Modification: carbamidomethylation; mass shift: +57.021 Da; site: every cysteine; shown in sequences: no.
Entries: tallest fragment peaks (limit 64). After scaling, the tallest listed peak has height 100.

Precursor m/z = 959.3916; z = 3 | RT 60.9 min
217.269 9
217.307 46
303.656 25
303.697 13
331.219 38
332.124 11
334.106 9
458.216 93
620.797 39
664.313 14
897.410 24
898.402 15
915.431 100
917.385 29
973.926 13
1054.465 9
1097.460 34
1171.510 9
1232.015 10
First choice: EGYGEM[Oxidation]SCISCCVSPLDPENEDRR (prob. 90%)
Modified residues: oxidation on M6
Precursor error: +0.4 ppm
Explained intensity: 78%
Source protein: Formate acetyltransferase (pfl, Q59934)
Taxon: Streptococcus mutans
Measured neutral mass: 2875.153 Da
Fragment annotation:
217.269 9 ?
217.307 46 ?
303.656 25 ?
303.697 13 ?
331.219 38 y2
332.124 11 b3-H2O
334.106 9 int(GEM[Oxidation])
458.216 93 y7++
620.797 39 y10++
664.313 14 y11++
897.410 24 y7-H2O
898.402 15 y7-NH3
915.431 100 y7
917.385 29 y15++
973.926 13 y16++
1054.465 9 ?
1097.460 34 y18++
1171.510 9 ?
1232.015 10 ?

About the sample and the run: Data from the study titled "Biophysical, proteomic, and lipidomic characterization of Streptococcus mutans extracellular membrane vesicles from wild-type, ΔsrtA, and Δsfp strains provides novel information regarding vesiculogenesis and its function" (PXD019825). Sample source (organism): Streptococcus mutans serotype C. The sample: material: cytoplasmic membrane; medium: Terleckyj defined medium; genotype: wild type. The sample was digested using trypsin. The peptides were measured on Q Exactive HF.